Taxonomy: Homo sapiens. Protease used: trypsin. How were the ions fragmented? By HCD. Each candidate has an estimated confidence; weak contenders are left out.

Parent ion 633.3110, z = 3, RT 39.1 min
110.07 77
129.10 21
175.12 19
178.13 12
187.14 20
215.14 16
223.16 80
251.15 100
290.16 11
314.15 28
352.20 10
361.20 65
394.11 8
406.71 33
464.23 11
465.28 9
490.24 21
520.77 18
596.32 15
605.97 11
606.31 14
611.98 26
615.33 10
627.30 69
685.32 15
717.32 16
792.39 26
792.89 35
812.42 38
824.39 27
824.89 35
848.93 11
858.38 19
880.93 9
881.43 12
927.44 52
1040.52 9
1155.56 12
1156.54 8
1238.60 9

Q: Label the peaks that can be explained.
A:
ion	m/z
y1 +R	175.12
y2 +W	361.20
y3 +E	490.24
y4 +H	627.30
y4(2+)	314.15
y6 +GK	812.42
y6(2+)	406.71
y7 +D	927.44
y7(2+)	464.23
y8(2+) +I	520.77
y9 +D	1155.56
y11(2+) +MM(ox)	717.32
y13(2+) +TI	824.39
y14(2+) +L	880.93
b2 +HL	251.15
b3 +T	352.20
b4 +I	465.28
b5 +M	596.32
b7 +M(ox)D	858.38
y10-CH4SO	1238.60
y11-CH4SO(2+)	685.32
y13-CH4SO(2+)	792.39
y14-CH4SO(2+)	848.93
a2	223.16
precursor-CH4SO(3+)	611.98
int. LT-CO	187.14
int. LT	215.14
int. MM(ox)D	394.11
immonium H	110.07
y13-CH4SO(2+) 13C	792.89
y13(2+) 13C	824.89
y14(2+) 13C	881.43

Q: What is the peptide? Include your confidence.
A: HLTIMM(ox)DIDGKHEWR
Reliability: 0.90
Not ruled out: HLTIM(ox)MDIDGKHEWR (0.05)
The peaks do not settle the modification site.

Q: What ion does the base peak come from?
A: The m/z 251.15 peak is b2, meaning the first 2 residues (HL), charge 1+.